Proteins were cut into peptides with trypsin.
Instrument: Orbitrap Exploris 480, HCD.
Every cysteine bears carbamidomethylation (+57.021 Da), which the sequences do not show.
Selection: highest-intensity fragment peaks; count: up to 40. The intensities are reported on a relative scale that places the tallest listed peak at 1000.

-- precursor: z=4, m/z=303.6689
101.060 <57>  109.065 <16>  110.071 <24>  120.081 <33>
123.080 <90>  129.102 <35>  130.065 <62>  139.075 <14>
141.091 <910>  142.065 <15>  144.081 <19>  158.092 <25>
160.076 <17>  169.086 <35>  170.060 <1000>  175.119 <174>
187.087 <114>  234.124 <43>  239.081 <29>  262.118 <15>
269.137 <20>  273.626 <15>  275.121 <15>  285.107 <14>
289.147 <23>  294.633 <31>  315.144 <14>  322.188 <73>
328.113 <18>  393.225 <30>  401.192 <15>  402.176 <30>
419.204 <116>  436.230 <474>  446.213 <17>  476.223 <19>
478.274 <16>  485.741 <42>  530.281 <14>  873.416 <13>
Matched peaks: y1 at 175.119; y3 at 393.225; y4 at 530.281; y5++ at 322.188; y7 at 873.416; y8++ at 485.741; y1-NH3 at 158.092; imm(H) at 110.071; imm(F) at 120.081
Assignment: IKPDDIHFAR (90%)
PTMs: none; Monoisotopic mass: 1210.6459 Da; Precursor error: +0.5 ppm; Cleavages seen: 6 of 9; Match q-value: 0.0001; Precursor neutral mass: 1210.646 Da